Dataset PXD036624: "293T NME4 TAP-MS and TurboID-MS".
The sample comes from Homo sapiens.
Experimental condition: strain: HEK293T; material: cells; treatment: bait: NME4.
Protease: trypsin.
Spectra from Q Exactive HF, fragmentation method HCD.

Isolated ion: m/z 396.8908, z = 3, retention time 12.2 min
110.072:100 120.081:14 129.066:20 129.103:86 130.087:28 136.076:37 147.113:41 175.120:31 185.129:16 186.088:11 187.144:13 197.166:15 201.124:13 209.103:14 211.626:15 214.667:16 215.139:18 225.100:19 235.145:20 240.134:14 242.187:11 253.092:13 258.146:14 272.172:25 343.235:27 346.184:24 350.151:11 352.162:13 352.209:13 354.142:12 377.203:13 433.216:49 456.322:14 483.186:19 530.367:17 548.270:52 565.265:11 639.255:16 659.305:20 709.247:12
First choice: KITIGQGNTEK, 99%
Modifications: none
Chemical formula: C50H89N15O18
Matched intensity: 33%
Bond coverage: 6 of 10
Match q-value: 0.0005
Source protein: Monofunctional C1-tetrahydrofolate synthase, mitochondrial (MTHFD1L, Q6UB35)
Protein positions: 586-596
Organism: Homo sapiens
Observed mass: 1187.651 Da
Residues whose order the peaks leave open: K1-I2, G5-Q6, G7-N8, T9-E10
Peak identities:
110.072 100 unknown
120.081 14 unknown
129.066 20 unknown
129.103 86 y1-H2O
130.087 28 y1-NH3
136.076 37 unknown
147.113 41 y1
175.120 31 unknown
185.129 16 unknown
186.088 11 unknown
187.144 13 unknown
197.166 15 unknown
201.124 13 unknown
209.103 14 unknown
211.626 15 unknown
214.667 16 unknown
215.139 18 unknown
225.100 19 unknown
235.145 20 unknown
240.134 14 unknown
242.187 11 b2
253.092 13 unknown
258.146 14 y2-H2O
272.172 25 unknown
343.235 27 b3
346.184 24 unknown
350.151 11 unknown
352.162 13 unknown
352.209 13 unknown
354.142 12 unknown
377.203 13 y3
433.216 49 unknown
456.322 14 b4
483.186 19 unknown
530.367 17 unknown
548.270 52 y5
565.265 11 unknown
639.255 16 unknown
659.305 20 y6-NH3
709.247 12 unknown